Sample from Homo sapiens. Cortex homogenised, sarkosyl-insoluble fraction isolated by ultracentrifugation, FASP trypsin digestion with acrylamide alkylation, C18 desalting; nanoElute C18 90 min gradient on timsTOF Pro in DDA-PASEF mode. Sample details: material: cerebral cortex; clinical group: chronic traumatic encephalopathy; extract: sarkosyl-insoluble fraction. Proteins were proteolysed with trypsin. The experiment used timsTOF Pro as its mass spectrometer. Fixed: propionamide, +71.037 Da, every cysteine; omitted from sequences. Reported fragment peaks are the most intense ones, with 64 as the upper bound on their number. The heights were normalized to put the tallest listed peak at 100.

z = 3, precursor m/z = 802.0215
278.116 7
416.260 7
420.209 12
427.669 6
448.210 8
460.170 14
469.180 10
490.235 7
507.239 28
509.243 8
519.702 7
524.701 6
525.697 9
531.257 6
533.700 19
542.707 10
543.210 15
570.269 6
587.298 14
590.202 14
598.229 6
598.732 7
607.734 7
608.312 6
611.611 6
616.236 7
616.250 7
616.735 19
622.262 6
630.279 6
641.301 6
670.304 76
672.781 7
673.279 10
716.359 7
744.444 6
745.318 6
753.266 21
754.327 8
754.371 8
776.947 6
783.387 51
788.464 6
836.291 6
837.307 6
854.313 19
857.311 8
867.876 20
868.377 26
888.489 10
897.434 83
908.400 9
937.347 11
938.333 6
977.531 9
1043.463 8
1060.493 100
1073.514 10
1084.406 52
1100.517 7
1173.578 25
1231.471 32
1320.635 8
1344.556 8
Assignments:
420.209 → y4+
507.239 → y5+
670.304 → y6+
783.387 → y7+
897.434 → y8+
1060.493 → y9+
1173.578 → y10+
587.298 → y10++
1320.635 → y11+
590.202 → b4+
753.266 → b5+
854.313 → b6+
1084.406 → b8+
542.707 → b8++
1231.471 → b9+
616.236 → b9++
1344.556 → b10+
672.781 → b10++
867.876 → b13++
1043.463 → y9-NH3+
937.347 → b7-H2O+
469.180 → b7-H2O++
533.700 → b8-H2O++
278.116 → YN internal
543.210 → DYYT internal
673.279 → b10++ isotope
868.377 → b13++ isotope
Match: CHDYYTTEFLYNLYSSEGK, probability 0.99
Elemental formula: C109H150N24O36S; Error: +2.6 ppm; Share of listed intensity explained: 71%; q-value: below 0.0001; From protein: ATP-dependent 6-phosphofructokinase, liver type (PFKL, P17858); Taxon: Homo sapiens; Neutral mass: 2403.043 Da; Stretches of unproven order: C1-Y4, T7-E8, S16-K19